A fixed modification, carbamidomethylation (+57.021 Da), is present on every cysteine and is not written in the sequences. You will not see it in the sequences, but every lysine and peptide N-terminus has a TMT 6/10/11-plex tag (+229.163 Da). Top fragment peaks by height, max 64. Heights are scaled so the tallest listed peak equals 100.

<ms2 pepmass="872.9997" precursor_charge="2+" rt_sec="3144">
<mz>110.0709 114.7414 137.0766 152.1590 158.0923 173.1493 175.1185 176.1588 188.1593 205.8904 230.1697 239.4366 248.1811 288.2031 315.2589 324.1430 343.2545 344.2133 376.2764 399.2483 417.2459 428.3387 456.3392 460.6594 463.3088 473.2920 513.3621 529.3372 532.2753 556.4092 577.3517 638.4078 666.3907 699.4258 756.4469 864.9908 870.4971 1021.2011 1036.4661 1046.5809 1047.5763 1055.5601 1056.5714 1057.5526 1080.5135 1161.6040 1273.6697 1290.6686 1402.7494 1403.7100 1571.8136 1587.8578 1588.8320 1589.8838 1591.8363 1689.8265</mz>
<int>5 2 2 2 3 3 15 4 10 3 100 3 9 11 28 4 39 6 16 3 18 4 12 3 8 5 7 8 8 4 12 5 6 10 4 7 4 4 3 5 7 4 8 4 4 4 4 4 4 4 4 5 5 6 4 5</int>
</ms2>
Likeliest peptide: LLGAN(+0.98)GNANINSK
Confidence in the match: 99%
Modifications: deamidation on N5
Formula: C69[13C]8H131N19[15N]2O24
Mass error: -2.1 ppm
Bonds covered: 10 of 12
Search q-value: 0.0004
Precursor neutral mass: 1743.985 Da
Order taken from the database: A8-I10
Annotation: 230.1697 -> intact tag; 315.2589 -> a1; 343.2545 -> b1; 376.2764 -> y1; 456.3392 -> b2; 463.3088 -> y2; 513.3621 -> b3; 577.3517 -> y3; 699.4258 -> b5; 756.4469 -> b6; 870.4971 -> b7; 1046.5809 -> y8; 1161.6040 -> y9; 1402.7494 -> y12

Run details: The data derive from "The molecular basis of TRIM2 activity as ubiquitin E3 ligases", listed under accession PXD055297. The study's record names Homo sapiens and Mus musculus. The sample: method: TMT isobaric labelling, high pH reversed-phase fractionation, nanoLC-MS/MS DDA; fraction: fraction 3. Digestion was done with trypsin. Ion dissociation was performed by HCD.